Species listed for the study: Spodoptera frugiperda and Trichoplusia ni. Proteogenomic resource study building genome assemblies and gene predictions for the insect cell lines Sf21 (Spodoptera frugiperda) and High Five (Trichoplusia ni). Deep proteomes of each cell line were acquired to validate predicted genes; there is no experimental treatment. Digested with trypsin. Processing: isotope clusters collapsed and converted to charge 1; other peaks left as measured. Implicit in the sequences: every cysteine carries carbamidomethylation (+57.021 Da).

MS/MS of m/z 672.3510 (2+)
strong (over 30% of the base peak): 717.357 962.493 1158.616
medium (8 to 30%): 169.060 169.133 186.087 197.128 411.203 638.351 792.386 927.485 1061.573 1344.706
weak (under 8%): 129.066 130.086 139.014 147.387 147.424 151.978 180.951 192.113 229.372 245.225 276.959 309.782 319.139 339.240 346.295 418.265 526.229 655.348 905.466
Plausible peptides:
1. GQPVGLGW[Oxidation]DGITK (0.70)
Neutral mass: 1342.687 Da
Annotated peaks: {"y4": 418.27, "y7 +GW[Oxidation]D": 792.39, "y8 +L": 905.47, "y9 +G": 962.49, "y10 +V": 1061.57, "y11 +P": 1158.62, "b2 +GQ": 186.09, "y1-NH3": 130.09, "y6-H2O": 717.36, "b2-NH3": 169.06, "internal-PV-CO": 169.13, "internal-PV": 197.13}